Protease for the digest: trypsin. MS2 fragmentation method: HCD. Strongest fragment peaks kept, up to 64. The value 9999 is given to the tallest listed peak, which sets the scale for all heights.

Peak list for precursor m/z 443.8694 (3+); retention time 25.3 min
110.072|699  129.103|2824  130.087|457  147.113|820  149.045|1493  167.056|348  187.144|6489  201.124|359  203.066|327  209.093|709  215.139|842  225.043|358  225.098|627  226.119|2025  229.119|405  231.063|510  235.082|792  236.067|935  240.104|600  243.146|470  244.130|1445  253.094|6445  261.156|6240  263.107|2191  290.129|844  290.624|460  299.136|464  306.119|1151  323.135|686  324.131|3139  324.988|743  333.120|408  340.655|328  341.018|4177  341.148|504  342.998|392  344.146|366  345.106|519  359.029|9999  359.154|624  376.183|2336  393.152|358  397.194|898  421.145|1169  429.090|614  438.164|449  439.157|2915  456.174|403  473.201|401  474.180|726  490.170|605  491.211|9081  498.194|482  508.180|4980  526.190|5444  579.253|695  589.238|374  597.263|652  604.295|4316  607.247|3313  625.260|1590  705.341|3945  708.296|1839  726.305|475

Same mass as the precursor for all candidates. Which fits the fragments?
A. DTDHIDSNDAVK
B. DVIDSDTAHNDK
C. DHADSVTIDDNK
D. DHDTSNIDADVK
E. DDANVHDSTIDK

Select C (DHADSVTIDDNK).

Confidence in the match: confident, 99%
Peak assignments: 110.072 H immonium | 129.103 y1-H2O | 130.087 y1-NH3 | 147.113 y1 | 187.144 int(TI-CO) | 201.124 int(VT) | 203.066 int(DS) | 215.139 int(TI) | 225.098 a2 | 229.119 int(ID) | 231.063 int(DD) | 235.082 b2-H2O | 243.146 y2-H2O | 244.130 y2-NH3 | 253.094 b2 | 261.156 y2 | 306.119 b3-H2O | 324.131 b3 | 344.146 int(IDD) | 345.106 int(DDN) | 359.154 y3-NH3 | 376.183 y3 | 421.145 b4-H2O | 439.157 b4 | 473.201 y4-H2O | 474.180 y4-NH3 | 491.211 y4 | 498.194 a5 | 508.180 b5-H2O | 526.190 b5 | 597.263 a6 | 604.295 y5 | 607.247 b6-H2O | 625.260 b6 | 705.341 y6 | 708.296 b7-H2O | 726.305 b7